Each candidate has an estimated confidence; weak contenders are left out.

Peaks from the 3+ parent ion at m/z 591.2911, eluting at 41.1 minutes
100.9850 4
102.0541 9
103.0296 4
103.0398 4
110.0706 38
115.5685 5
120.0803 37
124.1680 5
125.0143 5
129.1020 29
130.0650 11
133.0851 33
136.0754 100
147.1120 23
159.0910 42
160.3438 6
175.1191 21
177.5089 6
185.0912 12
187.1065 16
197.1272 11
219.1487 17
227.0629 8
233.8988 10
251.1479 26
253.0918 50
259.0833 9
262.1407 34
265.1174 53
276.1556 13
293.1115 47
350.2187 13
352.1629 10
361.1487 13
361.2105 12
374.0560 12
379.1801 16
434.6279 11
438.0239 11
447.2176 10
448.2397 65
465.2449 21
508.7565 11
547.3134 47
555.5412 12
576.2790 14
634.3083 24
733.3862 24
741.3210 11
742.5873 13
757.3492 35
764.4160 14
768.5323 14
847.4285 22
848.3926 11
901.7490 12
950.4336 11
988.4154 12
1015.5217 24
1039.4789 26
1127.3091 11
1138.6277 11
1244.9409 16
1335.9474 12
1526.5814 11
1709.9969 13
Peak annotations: E immonium 102.05; H immonium 110.07; y1-H2O+ 129.10; Y immonium 136.08; y1+ 147.11; W immonium 159.09; VS internal 187.11; HD internal 253.09; y2+ 262.14; a2+ 265.12; b2+ 293.11; LVH internal 350.22; VHD internal 352.16; y3+ 361.21; b6++ 379.18; y4+ 448.24; LVHD internal 465.24; y5+ 547.31; y11++ 634.31; y6+ 733.39; b6+ 757.35; y7+ 847.43; y9+ 1015.52; b9+ 1039.48
Best match: YELVHDPANWVSVDK (firm, 99%)
PTMs: none | Error: -3.5 ppm | Share of listed intensity explained: 60% | Measured neutral mass: 1770.851 Da | Residues the ladder does not order: Y1-E2, L3-V4, H5-D6, P7-A8

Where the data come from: Recorded for this sample: run type: standard. The experiment used HCD for fragmentation. Source: synthetic peptides.